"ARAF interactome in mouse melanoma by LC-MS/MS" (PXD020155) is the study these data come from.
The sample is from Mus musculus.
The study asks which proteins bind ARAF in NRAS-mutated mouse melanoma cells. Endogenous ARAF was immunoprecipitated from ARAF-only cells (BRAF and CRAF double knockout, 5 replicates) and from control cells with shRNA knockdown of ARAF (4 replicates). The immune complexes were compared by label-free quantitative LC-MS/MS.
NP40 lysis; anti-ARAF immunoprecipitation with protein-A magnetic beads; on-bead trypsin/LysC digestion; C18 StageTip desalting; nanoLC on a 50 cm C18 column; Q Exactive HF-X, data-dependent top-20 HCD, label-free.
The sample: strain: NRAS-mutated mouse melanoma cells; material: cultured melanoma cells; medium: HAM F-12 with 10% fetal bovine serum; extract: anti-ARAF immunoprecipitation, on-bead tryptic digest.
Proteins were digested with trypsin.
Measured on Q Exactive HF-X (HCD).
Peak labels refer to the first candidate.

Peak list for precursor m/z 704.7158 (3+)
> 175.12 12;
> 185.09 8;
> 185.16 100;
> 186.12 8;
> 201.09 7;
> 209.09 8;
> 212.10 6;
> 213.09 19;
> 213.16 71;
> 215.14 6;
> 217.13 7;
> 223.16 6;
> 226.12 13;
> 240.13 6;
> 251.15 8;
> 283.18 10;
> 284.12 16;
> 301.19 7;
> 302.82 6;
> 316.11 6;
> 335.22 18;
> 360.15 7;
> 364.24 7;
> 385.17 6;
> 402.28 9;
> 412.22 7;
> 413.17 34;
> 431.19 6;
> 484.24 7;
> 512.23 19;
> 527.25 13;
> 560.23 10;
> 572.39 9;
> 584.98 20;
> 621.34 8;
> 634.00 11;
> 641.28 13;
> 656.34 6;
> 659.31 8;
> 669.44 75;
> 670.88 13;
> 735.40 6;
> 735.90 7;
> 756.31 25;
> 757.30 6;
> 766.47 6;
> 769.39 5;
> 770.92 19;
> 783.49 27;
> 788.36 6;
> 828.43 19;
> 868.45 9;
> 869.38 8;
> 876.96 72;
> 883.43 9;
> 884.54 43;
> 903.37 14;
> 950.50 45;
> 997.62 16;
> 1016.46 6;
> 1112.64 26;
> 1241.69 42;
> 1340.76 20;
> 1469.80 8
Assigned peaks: y1 175.12, y3 402.28, y5 572.39, y6 669.44, y6^2 335.22, y7 783.49, y9 997.62, y10 1112.64, y11 1241.69, y11^2 621.34, y12 1340.76, y12^2 670.88, y13 1469.80, y13^2 735.40, y14^2 770.92, y15^2 828.43, y16^2 876.96, y16^3 584.98, y17^2 950.50, y17^3 634.00, b2 213.16, y16-NH3^2 868.45, a2 185.16, int. PD-CO 185.09, int. AE 201.09, int. NP 212.10, int. PD 213.09, int. IT 215.14, int. PDA 284.12, int. DAE 316.11, int. FPD 360.15, int. PDAE 413.17, int. FPDA 431.19, int. PDAEV 512.23, int. PDAEVE 641.28, y13^2 13C 735.90
Sequence: VIFPDAEVEDITNPGLKVR [secure, 99%]
PTMs: none; Precursor error: -0.3 ppm; Explained intensity: 75%; Bonds covered: 14 of 18; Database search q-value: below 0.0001; From protein: Mitochondrial tRNA methylthiotransferase CDK5RAP1 (Cdk5rap1, Q8BTW8); Location: 532-550; Taxon: Mus musculus